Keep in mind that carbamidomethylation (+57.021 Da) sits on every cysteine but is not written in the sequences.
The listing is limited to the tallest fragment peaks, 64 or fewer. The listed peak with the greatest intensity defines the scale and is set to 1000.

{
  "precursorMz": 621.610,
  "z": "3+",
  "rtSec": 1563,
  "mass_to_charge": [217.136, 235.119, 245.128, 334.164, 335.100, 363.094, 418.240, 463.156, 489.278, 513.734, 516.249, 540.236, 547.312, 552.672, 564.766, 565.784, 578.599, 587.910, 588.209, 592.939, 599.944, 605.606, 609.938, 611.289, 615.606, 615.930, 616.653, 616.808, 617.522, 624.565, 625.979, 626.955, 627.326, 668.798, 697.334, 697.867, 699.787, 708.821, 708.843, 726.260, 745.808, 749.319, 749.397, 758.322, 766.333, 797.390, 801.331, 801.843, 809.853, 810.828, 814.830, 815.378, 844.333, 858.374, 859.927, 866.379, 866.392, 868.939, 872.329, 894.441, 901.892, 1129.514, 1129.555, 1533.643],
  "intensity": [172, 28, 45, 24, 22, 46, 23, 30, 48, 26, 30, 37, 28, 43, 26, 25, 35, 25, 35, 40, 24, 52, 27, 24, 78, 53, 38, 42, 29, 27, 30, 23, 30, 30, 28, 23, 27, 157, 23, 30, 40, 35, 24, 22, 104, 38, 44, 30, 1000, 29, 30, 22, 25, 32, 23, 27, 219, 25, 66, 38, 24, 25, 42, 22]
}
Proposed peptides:
  MISDCQPHFEEADRK (confident)
Mods: only the fixed ones
Elemental formula: C77H119N23O27S2
Organism: Candidatus Lokiarchaeum
Peak labels:
mz,ion
217.14,a2
235.12,internal-PH
363.09,internal-SDC
418.24,y3
489.28,y4
516.25,y8^2
540.24,y13^3
615.61,precursor-18^3
615.93,precursor-17^3
708.82,y11^2
766.33,y12^2
801.33,y13-17^2
809.85,y13^2
866.39,y14^2

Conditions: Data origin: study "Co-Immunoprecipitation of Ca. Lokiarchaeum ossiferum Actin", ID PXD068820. Organism of origin: Candidatus Lokiarchaeum ossiferum. Conditions of this sample: material: formaldehyde-crosslinked cell lysate; treatment: anti-Lokiactin antibody pull-down; extract: immunoprecipitation, on-bead digest. enzyme=trypsin. The data come from timsTOF HT.